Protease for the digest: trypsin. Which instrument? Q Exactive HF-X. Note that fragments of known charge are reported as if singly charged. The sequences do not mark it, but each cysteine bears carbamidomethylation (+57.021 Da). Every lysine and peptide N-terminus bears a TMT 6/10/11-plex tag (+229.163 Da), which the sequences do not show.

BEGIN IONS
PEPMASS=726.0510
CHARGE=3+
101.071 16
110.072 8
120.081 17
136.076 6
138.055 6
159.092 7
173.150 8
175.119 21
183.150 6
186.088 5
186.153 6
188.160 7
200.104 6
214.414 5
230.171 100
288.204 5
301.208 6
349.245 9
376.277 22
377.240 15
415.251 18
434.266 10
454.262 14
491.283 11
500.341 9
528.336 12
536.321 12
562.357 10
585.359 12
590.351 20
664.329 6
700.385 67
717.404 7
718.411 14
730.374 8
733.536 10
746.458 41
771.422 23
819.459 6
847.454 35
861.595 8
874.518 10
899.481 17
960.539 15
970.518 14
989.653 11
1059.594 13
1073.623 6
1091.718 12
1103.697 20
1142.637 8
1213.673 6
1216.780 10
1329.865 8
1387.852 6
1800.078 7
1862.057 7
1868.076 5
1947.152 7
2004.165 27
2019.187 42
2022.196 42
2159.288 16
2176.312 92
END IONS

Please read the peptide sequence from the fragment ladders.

Neutral precursor mass: 2175.131 Da, from m/z 726.0510 at charge 3+.

The y series goes from the C-terminus, and its starting value is water plus a proton (19.018):
y1 175.119: +156.101 = R
y2 288.204: +113.085 = L/I
y4 536.321: +248.117 = possibly F + T
y6 746.458: +210.137 = possibly L/I + P
y7 874.518: +128.060 = Q
y9 1059.594: +185.076 = possibly A + N, or G + Q
From the last y ion to the intact peptide (MH+): 1116.54 = a stretch that the mass alone does not identify

The b series is read from the N-terminus and starts from a proton (1.007):
b1 301.208: +300.201 = A with the terminal +229.16
b2 415.251: +114.043 = N
b3 528.336: +113.085 = L/I
b4 585.359: +57.023 = G
b5 700.385: +115.026 = D
b6 771.422: +71.037 = A
b7 899.481: +128.059 = Q
b8 970.518: +71.037 = A

From b 970.518, y 1059.594 and the neutral mass: 147.03 = M(+15.99)

From these steps alone: ANLGDAQAM(+15.99)[185.076 Da]Q[210.137 Da][248.117 Da]LR. Leu and Ile weigh the same, so both are written L.

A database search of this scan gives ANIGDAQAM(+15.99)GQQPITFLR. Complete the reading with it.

185.076: GQ, 185.080 by calculation
210.137: PI, 210.137 by calculation
248.117: TF, 248.116 by calculation
The whole peptide comes to 2175.131 Da, against 2175.131 measured.

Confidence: almost certain, 99%
Peak labels: 101.07: Q immonium; 120.08: F immonium; 175.12: y_1; 230.17: whole tag; 288.20: y_2; 301.21: b_1; 415.25: b_2; 500.34: a_3; 528.34: b_3; 536.32: y_4; 585.36: b_4; 700.39: b_5; 730.37: y_13-NH3++; 746.46: y_6; 771.42: b_6; 874.52: y_7; 899.48: b_7; 970.52: b_8; 1059.59: y_9; 1142.64: y_10-CH4SO; 1213.67: y_11-CH4SO